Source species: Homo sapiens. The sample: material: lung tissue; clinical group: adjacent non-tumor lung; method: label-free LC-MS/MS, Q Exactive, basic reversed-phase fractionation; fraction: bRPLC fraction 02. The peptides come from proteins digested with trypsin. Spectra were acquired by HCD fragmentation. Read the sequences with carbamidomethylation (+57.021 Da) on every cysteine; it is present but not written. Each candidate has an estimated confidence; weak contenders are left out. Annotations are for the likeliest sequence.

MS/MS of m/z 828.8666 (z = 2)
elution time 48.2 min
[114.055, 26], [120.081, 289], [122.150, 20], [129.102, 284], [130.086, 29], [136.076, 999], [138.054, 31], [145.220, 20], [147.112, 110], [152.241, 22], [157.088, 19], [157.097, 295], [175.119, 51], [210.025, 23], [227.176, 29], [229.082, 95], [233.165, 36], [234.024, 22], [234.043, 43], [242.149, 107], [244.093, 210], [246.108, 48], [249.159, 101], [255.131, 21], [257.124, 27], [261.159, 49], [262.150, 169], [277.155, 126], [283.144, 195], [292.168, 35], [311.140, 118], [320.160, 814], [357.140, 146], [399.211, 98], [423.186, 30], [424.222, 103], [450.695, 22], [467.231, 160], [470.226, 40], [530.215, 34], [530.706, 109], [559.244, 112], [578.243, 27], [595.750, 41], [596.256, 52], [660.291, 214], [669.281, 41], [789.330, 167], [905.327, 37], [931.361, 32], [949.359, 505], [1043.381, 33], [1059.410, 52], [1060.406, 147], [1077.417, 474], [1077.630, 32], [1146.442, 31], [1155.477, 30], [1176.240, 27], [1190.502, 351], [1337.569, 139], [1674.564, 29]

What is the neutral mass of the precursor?
Using (m/z − 1.00728) × 2, the mass is 1655.719 Da.

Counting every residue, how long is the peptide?
It has 12 residues.

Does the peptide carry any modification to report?
Yes. Modification list: carbamylation on the N-terminus.

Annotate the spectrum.
120.081: F immonium | 129.102: a1 | 136.076: Y immonium | 157.097: b1 | 175.119: y1 | 233.165: internal FL-28 | 242.149: internal LQ | 261.159: internal FL | 262.150: y2 | 283.144: internal YF-28 | 292.168: a2 | 311.140: internal YF | 320.160: b2 | 399.211: y3 | 424.222: internal YFL | 467.231: b3 | 530.706: y8-17^2+ | 559.244: y4 | 595.750: y9^2+ | 596.256: y9^2+ isotope | 660.291: y5 | 789.330: y6 | 949.359: y7 | 1059.410: y8-18 | 1077.417: y8 | 1190.502: y9 | 1337.569: y10

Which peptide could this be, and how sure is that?
- (carb)-LYFLQCETCHSR (99%)

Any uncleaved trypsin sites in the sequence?
Count: 0.

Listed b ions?
b1, b2 and b3.

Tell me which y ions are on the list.
y1, y2, y3, y4, y5, y6, y7, y8, y9 and y10.

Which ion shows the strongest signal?
That's Y immonium at m/z 136.076, in other words the immonium ion of tyrosine.